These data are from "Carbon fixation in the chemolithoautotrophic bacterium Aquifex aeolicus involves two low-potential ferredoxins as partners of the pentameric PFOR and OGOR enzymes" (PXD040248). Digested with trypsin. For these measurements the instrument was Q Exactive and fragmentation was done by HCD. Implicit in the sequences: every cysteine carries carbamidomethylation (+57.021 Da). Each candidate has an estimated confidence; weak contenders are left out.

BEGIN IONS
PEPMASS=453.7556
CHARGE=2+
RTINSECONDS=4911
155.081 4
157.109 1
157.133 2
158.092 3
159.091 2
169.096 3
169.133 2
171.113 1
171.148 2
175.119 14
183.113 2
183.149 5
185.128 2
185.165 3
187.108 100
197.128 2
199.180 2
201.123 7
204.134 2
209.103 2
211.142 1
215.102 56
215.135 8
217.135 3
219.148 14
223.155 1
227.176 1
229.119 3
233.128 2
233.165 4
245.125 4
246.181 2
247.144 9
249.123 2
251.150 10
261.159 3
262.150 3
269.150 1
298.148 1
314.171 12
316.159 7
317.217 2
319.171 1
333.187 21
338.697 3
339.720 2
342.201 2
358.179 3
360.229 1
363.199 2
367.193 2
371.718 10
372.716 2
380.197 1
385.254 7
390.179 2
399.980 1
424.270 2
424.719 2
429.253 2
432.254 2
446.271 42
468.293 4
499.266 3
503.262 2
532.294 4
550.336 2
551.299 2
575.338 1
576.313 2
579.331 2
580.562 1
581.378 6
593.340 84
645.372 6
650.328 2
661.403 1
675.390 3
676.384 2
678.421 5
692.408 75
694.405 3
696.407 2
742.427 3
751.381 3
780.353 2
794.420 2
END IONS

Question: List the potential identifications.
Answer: DVVFIASR [confident, 99%]

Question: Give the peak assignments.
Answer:
a2 187.11
y5 593.34
y6 692.41
b2 215.10
y4 446.27
y3 333.19
int(VF-28) 219.15
y1 175.12
b3 314.17
int(VF) 247.14
y3-17 316.16
y2-17 245.13
int(FI-28) 233.17
y1-17 158.09
int(FI) 261.16
y2 262.15
int(IA-28) 157.13
int(IA) 185.13
y5-17 576.31
y1-18 157.11
int(VFI) 360.23

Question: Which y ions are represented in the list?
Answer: y1, y2, y3, y4, y5 and y6.

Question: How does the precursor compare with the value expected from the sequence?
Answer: The error is -0.5 ppm relative to the theoretical m/z of 453.7558.

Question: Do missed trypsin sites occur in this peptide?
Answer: Zero missed sites.